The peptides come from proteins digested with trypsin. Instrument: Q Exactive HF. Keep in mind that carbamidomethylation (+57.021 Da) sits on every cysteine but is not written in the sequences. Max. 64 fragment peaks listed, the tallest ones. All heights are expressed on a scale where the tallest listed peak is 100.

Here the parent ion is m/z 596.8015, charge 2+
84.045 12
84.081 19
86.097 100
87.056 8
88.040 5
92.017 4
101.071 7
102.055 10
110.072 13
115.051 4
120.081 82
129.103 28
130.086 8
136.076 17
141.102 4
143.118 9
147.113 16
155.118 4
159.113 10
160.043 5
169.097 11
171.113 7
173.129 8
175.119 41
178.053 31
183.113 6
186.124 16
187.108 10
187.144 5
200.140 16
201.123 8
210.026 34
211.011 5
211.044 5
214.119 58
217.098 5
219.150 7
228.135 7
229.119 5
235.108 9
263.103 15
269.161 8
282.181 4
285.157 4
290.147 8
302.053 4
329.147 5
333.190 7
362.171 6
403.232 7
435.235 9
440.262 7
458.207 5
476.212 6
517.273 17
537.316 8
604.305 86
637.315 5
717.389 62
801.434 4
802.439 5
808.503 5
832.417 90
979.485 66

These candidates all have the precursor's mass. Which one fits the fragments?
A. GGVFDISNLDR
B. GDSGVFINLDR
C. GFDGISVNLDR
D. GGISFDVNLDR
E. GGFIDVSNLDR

Choice A, GGVFDISNLDR. The b and y ions that match come to 11 for A, 4 for B, 4 for C, 6 for D and 6 for E.

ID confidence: very strong, 99%
Fragment matches:
ion	m/z
immonium L/I	86.097
a2	87.056
immonium D	88.040
b2	115.051
immonium F	120.081
internal IS-CO	173.129
y1	175.119
internal IS-H2O	183.113
a3	186.124
internal NL-CO	200.140
internal IS	201.123
b3	214.119
internal NL	228.135
internal DI	229.119
internal FD-CO	235.108
internal FD	263.103
y2	290.147
internal VFD	362.171
y3	403.232
b5-H2O	458.207
b5	476.212
y4	517.273
y5	604.305
y6	717.389
y7	832.417
y8	979.485